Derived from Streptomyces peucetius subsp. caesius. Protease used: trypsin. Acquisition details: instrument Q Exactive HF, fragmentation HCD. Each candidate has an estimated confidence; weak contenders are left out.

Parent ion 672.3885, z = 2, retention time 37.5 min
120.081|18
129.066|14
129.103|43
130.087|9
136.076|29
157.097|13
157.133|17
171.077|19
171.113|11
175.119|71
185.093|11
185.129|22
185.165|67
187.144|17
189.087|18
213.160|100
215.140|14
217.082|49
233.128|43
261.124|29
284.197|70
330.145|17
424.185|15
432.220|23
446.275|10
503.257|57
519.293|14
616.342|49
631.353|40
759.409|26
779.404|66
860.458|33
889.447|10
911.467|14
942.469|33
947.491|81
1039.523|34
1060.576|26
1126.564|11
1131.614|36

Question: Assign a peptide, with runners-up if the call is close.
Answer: VLALSTQGQASLR (prob. 0.99)

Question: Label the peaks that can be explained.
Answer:
b2	213.160
y9	947.491
y1	175.119
b3	284.197
a2	185.165
y6	631.353
y11	1131.614
y8	860.458
y10	1060.576
y7	759.409
int(LA)	185.129
int(ST-H2O)	171.077
int(ST)	189.087
int(LA-CO)	157.133
y4	446.275
Probably mixed in: TDSPYYLAAADR (2+, m/z 671.82): b2 217.082, y4 432.220, y5 503.257, y6 616.342, y7 779.404, y8 942.469, y9 1039.523